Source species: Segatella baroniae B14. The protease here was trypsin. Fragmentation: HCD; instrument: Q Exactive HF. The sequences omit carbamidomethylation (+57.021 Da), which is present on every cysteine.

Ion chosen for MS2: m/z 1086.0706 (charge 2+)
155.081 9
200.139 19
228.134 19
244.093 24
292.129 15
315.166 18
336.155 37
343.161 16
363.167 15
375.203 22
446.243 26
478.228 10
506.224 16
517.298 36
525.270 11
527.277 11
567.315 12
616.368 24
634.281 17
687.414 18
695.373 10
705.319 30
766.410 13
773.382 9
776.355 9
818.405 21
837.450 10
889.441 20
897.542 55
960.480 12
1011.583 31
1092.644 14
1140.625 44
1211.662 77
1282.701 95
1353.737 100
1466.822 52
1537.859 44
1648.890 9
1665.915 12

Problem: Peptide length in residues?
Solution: 22 residues in total.

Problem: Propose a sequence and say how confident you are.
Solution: AGDVYQALAAAENPLAVADIAK
How sure: 0.99
Also possible: none

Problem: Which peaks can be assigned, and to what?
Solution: y14 (1353.737), y13 (1282.701), y12 (1211.662), y9 (897.542), y15 (1466.822), y16 (1537.859), y11 (1140.625), y5 (517.298), y10 (1011.583), b7 (705.319), y6 (616.368), b3 (244.093), b8 (818.405), b9 (889.441), y2-H2O (200.139), a4 (315.166), b6 (634.281), b4 (343.161), b5 (506.224), YQ internal (292.129), YQA internal (363.167), PLAVAD internal (567.315), b10 (960.480), y17 (1665.915), a5 (478.228), y17-NH3 (1648.890)

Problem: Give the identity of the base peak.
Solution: m/z 1353.737 is assigned as y14, that is, the last 14 residues (AAAENPLAVADIAK), charge 1+.

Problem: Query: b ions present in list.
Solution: b3, b4, b5, b6, b7, b8, b9 and b10.

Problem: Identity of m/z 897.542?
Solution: The annotation at m/z 897.542 is y9, which stands for the last 9 residues (PLAVADIAK), charge 1+.